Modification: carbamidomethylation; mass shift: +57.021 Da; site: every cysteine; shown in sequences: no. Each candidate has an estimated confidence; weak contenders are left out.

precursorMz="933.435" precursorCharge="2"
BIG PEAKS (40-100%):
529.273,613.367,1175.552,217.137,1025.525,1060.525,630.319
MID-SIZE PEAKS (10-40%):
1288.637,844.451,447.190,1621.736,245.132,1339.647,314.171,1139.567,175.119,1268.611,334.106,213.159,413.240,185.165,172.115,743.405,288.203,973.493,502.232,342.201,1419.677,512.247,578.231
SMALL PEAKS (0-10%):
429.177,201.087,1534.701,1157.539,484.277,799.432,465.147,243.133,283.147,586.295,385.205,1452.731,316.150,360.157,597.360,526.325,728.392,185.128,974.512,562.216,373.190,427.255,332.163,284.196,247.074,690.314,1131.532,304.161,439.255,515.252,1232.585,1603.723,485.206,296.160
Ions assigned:
175.119: y1
217.137: a2
245.132: b2
247.074: internal DM
304.161: y2
316.150: internal ISD
332.163: b3
334.106: internal SDM
360.157: internal DML
429.177: b4-H2O
447.190: b4
512.247: y4-NH3
529.273: y4
578.231: b5
630.319: y5
743.405: y6
844.451: y7
973.493: y8
1060.525: y9
1157.539: y10-H2O
1175.552: y10
1288.637: y11
1419.677: y12
1534.701: y13
1603.723: y14-H2O
1621.736: y14
Ranked matches:
  MISDMLDSETLTPQER, almost certain, 99%
Mods: none | Share of listed intensity explained: 55% | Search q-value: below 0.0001 | Species: Ruegeria pomeroyi | Measured neutral mass: 1864.855 Da | Order taken from the database: M1-I2, P13-Q14
Probably co-isolated: VLEALAENPEADPVELR, charge 2, m/z 932.99; its peaks: b2 213.159, y2 288.203, b3 342.201, b4 413.240, b5 526.325, b6 597.360, y5 613.367, y6 728.392, y7 799.432, y9 1025.525, y10 1139.567, y11 1268.611, y12 1339.647, y13 1452.731

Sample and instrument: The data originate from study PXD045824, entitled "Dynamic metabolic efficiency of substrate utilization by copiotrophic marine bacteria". Organisms in this study: Alteromonas macleodii and Ruegeria pomeroyi DSS-3. Sample details: strain: DSS-3; material: cells; medium: glucose + acetate. Enzyme used for proteolysis: trypsin. Measured on Orbitrap Fusion.